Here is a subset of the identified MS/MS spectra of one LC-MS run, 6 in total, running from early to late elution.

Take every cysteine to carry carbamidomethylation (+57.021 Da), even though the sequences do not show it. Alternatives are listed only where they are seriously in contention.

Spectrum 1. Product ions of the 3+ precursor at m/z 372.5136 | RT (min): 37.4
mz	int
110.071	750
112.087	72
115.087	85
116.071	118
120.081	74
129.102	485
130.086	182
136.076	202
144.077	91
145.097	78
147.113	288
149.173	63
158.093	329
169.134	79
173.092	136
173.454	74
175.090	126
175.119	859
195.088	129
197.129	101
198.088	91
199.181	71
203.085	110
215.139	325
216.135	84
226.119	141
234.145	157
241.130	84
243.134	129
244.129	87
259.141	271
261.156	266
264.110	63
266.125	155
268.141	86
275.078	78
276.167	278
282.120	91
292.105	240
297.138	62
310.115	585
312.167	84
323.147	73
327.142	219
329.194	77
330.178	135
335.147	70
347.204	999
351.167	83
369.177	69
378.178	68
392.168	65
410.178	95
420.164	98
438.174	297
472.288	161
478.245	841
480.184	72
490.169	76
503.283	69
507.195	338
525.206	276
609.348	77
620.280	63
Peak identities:
m/z 175.119: y1 +R
m/z 276.167: y2 +T
m/z 347.204: y3 +A
m/z 478.245: y4 +M
m/z 310.115: b3 +DGH
m/z 438.174: b4 +Q
m/z 525.206: b5 +S
m/z 158.093: y1-NH3
m/z 259.141: y2-NH3
m/z 329.194: y3-H2O
m/z 330.178: y3-NH3
m/z 292.105: b3-H2O
m/z 420.164: b4-H2O
m/z 507.195: b5-H2O
m/z 620.280: b6-H2O
m/z 282.120: a3
m/z 410.178: a4
m/z 145.097: int AT-CO
m/z 173.092: int AT
m/z 175.090: int MA-CO
m/z 195.088: int GH
m/z 203.085: int MA
m/z 266.125: int HQ
m/z 323.147: int GHQ
m/z 110.071: Imm-H
m/z 112.087: Imm-R-NH3
Top candidate: DGHQSLMATR
Reliability: secure, 99%
Calculated mass: 1114.5189 Da; Precursor error: +0.0 ppm; Bonds covered: 7 of 9; Precursor neutral mass: 1114.519 Da; Residues the ladder does not order: D1-H3

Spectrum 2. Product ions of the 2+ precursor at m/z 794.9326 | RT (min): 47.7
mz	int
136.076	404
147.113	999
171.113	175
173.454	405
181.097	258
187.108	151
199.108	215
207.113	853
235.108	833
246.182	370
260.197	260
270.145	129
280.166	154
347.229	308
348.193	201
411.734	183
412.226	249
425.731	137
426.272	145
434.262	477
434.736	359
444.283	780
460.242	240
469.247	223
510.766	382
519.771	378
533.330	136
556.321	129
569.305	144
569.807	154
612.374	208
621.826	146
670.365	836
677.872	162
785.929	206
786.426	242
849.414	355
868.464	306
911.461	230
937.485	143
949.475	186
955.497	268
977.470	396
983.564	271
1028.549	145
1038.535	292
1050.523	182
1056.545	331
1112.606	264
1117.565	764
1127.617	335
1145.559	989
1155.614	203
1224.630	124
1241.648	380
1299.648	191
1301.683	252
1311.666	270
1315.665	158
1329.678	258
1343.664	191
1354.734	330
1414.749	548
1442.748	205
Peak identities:
m/z 147.113: y1 +K
m/z 260.197: y2 +I
m/z 347.229: y3 +S
m/z 434.262: y4 +S
m/z 533.330: y5 +V
m/z 411.734: y8^2+ +TST
m/z 556.321: b5
m/z 670.365: b6 +N
m/z 868.464: b8 +PT
m/z 434.736: b8^2+
m/z 955.497: b9 +S
m/z 1056.545: b10 +T
m/z 1155.614: b11 +V
m/z 621.826: b12^2+ +S
m/z 1329.678: b13 +S
m/z 1414.749: y14-H2O
m/z 425.731: b8-H2O^2+
m/z 937.485: b9-H2O
m/z 469.247: b9-H2O^2+
m/z 1038.535: b10-H2O
m/z 519.771: b10-H2O^2+
m/z 569.305: b11-H2O^2+
m/z 1224.630: b12-H2O
m/z 1311.666: b13-H2O
m/z 1028.549: a10
m/z 1127.617: a11
m/z 1301.683: a13
m/z 785.929: precursor-H2O^2+
m/z 786.426: precursor-NH3^2+
m/z 171.113: int AV
m/z 181.097: int PT-H2O
m/z 187.108: int VS
m/z 199.108: int PT
m/z 569.807: b11-H2O^2+ iso1
Top candidate: RQAVTNPTSTVSSIK
Reliability: probable, 90%
Calculated mass: 1587.8580 Da; Precursor error: -4.6 ppm; Bonds covered: 10 of 14; Precursor neutral mass: 1587.851 Da; Residues the ladder does not order: R1-T5
Another precursor seems to contribute: AYLEESRQPAPTVK, charge 2, m/z 794.92; its peaks: b2 235.108, y2 246.182, b3 348.193, y4 444.283, y6 612.374, b7 849.414, b8 977.470, y9 983.564, y10 1112.606, b10 1145.559, y11 1241.648, b12 1343.664, y12 1354.734

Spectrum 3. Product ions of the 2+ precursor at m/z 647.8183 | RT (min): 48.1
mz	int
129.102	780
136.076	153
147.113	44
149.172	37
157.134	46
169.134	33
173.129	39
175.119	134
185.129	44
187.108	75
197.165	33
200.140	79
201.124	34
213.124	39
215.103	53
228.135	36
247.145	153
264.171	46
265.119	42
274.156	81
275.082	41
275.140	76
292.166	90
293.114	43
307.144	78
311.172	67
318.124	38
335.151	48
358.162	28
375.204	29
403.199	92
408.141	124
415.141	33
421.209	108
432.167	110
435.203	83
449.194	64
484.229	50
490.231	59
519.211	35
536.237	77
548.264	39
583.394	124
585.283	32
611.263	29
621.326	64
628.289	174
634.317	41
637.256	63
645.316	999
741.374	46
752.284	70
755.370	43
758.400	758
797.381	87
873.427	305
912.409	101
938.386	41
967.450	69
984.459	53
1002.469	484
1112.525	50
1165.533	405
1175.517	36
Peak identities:
m/z 175.119: y1 +R
m/z 335.151: y2 +C
m/z 449.194: y3 +N
m/z 548.264: y4 +V
m/z 645.316: y5 +P
m/z 758.400: y6 +L
m/z 873.427: y7 +D
m/z 1002.469: y8 +E
m/z 1165.533: y9 +Y
m/z 292.166: b2 +KY
m/z 421.209: b3 +E
m/z 536.237: b4 +D
m/z 318.124: y2-NH3
m/z 432.167: y3-NH3
m/z 628.289: y5-NH3
m/z 741.374: y6-NH3
m/z 984.459: y8-H2O
m/z 274.156: b2-H2O
m/z 275.140: b2-NH3
m/z 403.199: b3-H2O
m/z 519.211: b4-NH3
m/z 264.171: a2
m/z 265.119: int YE-CO
m/z 275.082: int NC
m/z 293.114: int YE
m/z 311.172: int PVN
m/z 358.162: int EDL
m/z 408.141: int YED
m/z 136.076: Imm-Y
Top candidate: KYEDLPVNCR at M+1
Reliability: probable, 90%
Calculated mass: 1292.6183 Da; Bonds covered: 9 of 9; Precursor neutral mass: 1293.622 Da (M+1 peak); Residues the ladder does not order: none

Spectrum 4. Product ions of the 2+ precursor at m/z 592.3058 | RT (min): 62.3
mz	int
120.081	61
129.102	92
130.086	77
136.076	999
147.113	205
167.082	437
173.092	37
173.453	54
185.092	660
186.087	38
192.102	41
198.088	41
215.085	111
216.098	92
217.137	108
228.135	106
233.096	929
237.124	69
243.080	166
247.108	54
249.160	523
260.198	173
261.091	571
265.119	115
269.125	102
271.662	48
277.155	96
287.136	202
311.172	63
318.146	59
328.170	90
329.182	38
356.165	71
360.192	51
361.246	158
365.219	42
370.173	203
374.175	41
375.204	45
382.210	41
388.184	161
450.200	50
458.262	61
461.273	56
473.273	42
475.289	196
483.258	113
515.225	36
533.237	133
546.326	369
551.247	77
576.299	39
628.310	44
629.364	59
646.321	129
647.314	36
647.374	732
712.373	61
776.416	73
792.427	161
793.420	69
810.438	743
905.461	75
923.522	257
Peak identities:
m/z 147.113: y1 +K
m/z 260.198: y2 +I
m/z 361.246: y3 +T
m/z 475.289: y4 +N
m/z 546.326: y5 +A
m/z 647.374: y6 +T
m/z 810.438: y7 +Y
m/z 923.522: y8 +I
m/z 261.091: b2 +EM
m/z 374.175: b3 +I
m/z 129.102: y1-H2O
m/z 130.086: y1-NH3
m/z 458.262: y4-NH3
m/z 629.364: y6-H2O
m/z 792.427: y7-H2O
m/z 243.080: b2-H2O
m/z 356.165: b3-H2O
m/z 233.096: a2
m/z 173.092: int TA
m/z 186.087: int AN
m/z 198.088: int NT-H2O
m/z 216.098: int NT
m/z 237.124: int YT-CO
m/z 247.108: int YT-H2O
m/z 265.119: int YT
m/z 269.125: int TAN-H2O
m/z 287.136: int TAN
m/z 311.172: int NTI-H2O
m/z 329.182: int NTI
m/z 388.184: int TANT
m/z 450.200: int YTAN
m/z 136.076: Imm-Y
Top candidate: EMIYTANTIK
Reliability: secure, 99%
Calculated mass: 1182.5955 Da; Precursor error: +1.3 ppm; Bonds covered: 8 of 9; Precursor neutral mass: 1182.597 Da; Residues the ladder does not order: E1-M2
Another precursor seems to contribute: YIESLDSNIK, charge 2, m/z 591.31; its peaks: b2 277.155, y4 461.273, y5 576.299, y7 776.416, y8 905.461

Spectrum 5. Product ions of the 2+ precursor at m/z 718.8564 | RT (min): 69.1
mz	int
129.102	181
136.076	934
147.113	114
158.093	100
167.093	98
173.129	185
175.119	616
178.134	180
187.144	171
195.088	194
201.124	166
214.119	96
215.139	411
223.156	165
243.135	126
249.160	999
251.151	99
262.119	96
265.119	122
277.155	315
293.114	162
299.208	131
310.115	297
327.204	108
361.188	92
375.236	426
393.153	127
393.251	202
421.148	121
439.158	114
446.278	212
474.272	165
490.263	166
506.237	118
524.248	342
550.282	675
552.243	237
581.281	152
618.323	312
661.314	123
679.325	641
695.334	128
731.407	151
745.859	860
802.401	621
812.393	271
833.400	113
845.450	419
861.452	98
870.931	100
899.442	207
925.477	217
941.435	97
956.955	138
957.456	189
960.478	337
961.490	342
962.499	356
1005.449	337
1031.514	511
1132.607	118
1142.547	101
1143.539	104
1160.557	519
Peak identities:
m/z 175.119: y1 +R
m/z 375.236: y3 +SI
m/z 490.263: y4 +D
m/z 618.323: y5 +Q
m/z 731.407: y6 +L
m/z 845.450: y7 +N
m/z 960.478: y8 +D
m/z 1031.514: y9 +A
m/z 1160.557: y10 +E
m/z 277.155: b2 +LY
m/z 158.093: y1-NH3
m/z 1142.547: y10-H2O
m/z 1143.539: y10-NH3
m/z 249.160: a2
m/z 136.076: Imm-Y
Top candidate: LYEADNLQDSIR
Reliability: secure, 99%
Calculated mass: 1435.6943 Da; Precursor error: +2.7 ppm; Bonds covered: 9 of 11; Precursor neutral mass: 1435.698 Da; Residues the ladder does not order: L1-Y2, S10-I11

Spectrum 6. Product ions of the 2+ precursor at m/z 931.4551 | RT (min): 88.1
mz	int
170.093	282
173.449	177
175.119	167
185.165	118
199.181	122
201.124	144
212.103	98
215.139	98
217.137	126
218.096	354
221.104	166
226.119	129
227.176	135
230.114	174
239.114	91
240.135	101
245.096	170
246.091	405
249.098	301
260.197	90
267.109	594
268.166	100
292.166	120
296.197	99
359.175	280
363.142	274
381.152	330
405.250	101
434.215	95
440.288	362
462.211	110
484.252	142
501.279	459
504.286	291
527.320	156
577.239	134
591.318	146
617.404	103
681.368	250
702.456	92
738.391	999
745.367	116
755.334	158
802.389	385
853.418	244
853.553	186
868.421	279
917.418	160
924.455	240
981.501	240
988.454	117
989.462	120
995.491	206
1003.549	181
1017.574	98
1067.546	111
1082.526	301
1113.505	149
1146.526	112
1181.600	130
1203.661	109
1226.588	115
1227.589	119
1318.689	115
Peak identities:
m/z 260.197: y2 +LK
m/z 504.286: y4 +PM(+15.99)
m/z 591.318: y5 +S
m/z 1067.546: y9
m/z 267.109: b2 +EH
m/z 381.152: b3 +N
m/z 440.288: y4-CH4SO
m/z 527.320: y5-CH4SO
m/z 1003.549: y9-CH4SO
m/z 1203.661: y11-CH4SO
m/z 1318.689: y12-CH4SO
m/z 249.098: b2-H2O
m/z 363.142: b3-H2O
m/z 462.211: b4-H2O
m/z 577.239: b5-H2O
m/z 239.114: a2
Top candidate: EHNVDSISLFESPM(+15.99)LK
Reliability: probable, 90%
Calculated mass: 1860.8928 Da; Precursor error: +1.5 ppm; Bonds covered: 6 of 15; Precursor neutral mass: 1860.896 Da; Residues the ladder does not order: E1-H2, V4-I7, S8-E11, P13-M14, L15-K16

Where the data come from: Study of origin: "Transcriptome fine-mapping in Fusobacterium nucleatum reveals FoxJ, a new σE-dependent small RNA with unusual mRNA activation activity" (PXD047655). Organism(s): Fusobacterium nucleatum subsp. nucleatum ATCC 23726. Recorded for this sample: strain: ATCC 23726; material: cells; genome: NZ_CP028109.1. Digestion of the proteins employed trypsin. Run on Orbitrap Fusion, fragmented with HCD.